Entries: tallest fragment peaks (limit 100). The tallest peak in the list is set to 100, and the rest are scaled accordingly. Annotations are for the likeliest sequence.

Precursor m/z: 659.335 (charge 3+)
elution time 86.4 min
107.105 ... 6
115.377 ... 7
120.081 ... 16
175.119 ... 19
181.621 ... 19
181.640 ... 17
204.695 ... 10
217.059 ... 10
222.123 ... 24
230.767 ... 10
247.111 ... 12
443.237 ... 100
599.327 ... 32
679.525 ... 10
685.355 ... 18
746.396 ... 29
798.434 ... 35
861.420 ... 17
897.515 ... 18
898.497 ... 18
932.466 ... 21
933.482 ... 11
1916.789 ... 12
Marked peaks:
y1 175.12
y4 443.24
y4++ 222.12
y6 599.33
y7 746.40
y8 861.42
y9 932.47
b6 685.36
b7 798.43
b8 897.52
int(VM[Oxidation]) 247.11
F immonium 120.08
Interpretation: KEAIDQIVM[Oxidation]ADFGVPGNR [secure]
Mods: oxidation on M9 | Formula: C85H138N24O28S | Intensity explained: 72% | Order not fixed by the main ion series: K1-Q6, G13-V14, P15-N17

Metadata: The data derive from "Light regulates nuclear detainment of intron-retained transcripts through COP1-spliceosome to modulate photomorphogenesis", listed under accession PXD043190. The specimen is from Arabidopsis thaliana. Experimental condition: genotype: DCS3 overexpression (HA tag); treatment: immunoprecipitation bait DCS3 (HA tag). The protein sample was treated with trypsin for digestion. Spectra from Orbitrap Fusion, fragmentation method HCD.